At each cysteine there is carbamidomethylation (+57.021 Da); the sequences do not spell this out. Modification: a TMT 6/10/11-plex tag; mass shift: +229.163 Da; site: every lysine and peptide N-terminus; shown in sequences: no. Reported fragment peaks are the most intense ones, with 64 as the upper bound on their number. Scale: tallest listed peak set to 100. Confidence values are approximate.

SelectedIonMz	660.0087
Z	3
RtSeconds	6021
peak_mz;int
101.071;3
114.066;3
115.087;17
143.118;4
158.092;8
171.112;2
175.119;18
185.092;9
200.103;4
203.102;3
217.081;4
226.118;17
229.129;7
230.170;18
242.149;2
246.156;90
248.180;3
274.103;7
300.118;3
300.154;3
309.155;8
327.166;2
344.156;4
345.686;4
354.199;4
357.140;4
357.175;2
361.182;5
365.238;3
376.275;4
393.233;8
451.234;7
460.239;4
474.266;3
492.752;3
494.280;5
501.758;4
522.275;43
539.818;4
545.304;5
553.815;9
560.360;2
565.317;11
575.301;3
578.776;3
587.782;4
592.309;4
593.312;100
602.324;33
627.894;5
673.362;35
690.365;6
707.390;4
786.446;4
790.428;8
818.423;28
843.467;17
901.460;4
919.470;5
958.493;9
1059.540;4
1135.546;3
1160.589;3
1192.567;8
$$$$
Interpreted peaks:
  175.119 y1 +R
  246.156 y2 +A
  361.182 y3 +D
  474.266 y4 +L
  545.304 y5 +A
  602.324 y6 +G
  673.362 y7 +A
  786.446 y8 +L
  843.467 y9 +G
  958.493 y10 +D
  1059.540 y11 +T
  1160.589 y12 +T
  393.233 b1 +Y
  522.275 b2 +E
  593.312 b3 +A
  690.365 b4 +P
  818.423 b5 +Q
  919.470 b6 +T
  1135.546 b8 +TD
  1192.567 b9 +G
  158.092 y1-NH3
  229.129 y2-NH3
  344.156 y3-NH3
  575.301 b3-H2O
  901.460 b6-H2O
  365.238 a1
  494.280 a2
  565.317 a3
  790.428 a5
  143.118 internal-GL-CO
  171.112 internal-GL
  185.092 internal-TT-H2O
  200.103 internal-AGA
  203.102 internal-TT
  217.081 internal-TD
  226.118 internal-PQ
  242.149 internal-GLA
  274.103 internal-TDG
  300.154 internal-ALD
  309.155 internal-PQT-H2O
  327.166 internal-PQT
  357.175 internal-DGLA
  101.071 imm. Q
  230.170 cleaved tag
Possible peptides:
1) YEAPQTTDGLAGALDAR - confident
Mods: only the fixed ones
Chemical formula: C82[13C]4H137N22[15N]O30
Calculated mass: 1977.0006 Da
Precursor error: +1.8 ppm
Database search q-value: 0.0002
From protein: Target of Myb1 membrane trafficking protein (Tom1, O88746)
Position in protein: 386-402
Residues the ladder does not order: none

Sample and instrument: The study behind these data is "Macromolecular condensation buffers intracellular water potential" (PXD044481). Taxon: Mus musculus. Sample details: material: primary lung fibroblasts; tmt channels: control, hypoosmotic, hyperosmotic, low temperature, high temperature (duplicates) mixed in one run. The protein sample was treated with trypsin for digestion. Precursors were fragmented using HCD; instrument: Q Exactive.